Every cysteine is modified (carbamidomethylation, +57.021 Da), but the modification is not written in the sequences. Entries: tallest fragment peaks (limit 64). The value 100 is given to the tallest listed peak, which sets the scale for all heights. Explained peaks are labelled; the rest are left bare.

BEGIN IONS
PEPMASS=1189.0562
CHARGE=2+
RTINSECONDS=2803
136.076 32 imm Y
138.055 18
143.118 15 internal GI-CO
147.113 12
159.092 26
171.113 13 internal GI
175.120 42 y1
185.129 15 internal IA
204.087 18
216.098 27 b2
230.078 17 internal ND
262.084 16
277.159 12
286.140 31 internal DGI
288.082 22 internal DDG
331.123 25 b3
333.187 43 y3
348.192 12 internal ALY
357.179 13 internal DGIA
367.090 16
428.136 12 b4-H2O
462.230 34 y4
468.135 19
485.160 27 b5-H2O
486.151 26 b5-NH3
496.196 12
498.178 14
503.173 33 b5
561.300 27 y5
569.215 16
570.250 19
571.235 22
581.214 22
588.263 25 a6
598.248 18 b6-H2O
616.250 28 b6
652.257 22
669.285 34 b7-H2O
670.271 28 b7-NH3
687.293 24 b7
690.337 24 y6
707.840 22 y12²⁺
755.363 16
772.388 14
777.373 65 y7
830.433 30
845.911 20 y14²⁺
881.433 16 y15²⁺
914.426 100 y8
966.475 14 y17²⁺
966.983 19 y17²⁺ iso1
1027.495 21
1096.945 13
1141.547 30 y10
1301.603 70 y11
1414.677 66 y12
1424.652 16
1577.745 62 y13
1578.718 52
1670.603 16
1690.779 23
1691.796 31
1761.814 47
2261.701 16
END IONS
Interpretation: TNDDGIALYICNLHSEVESAR (99%)
Chemical formula: C99H157N29O37S
Theoretical neutral mass: 2376.1016 Da
Matched intensity: 67%
Bond coverage: 17 of 20
Source protein: Complement C5 isoform X1 (c5, A0A1S3PRG9)
Residues: 416-436
Protein's organism: Salmo salar

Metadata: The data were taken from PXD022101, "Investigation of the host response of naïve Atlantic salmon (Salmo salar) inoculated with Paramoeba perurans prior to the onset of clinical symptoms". Sample origin: Salmo salar. Sample details: material: blood serum. The peptides result from digestion with trypsin. MS/MS on Q Exactive, fragmentation by HCD.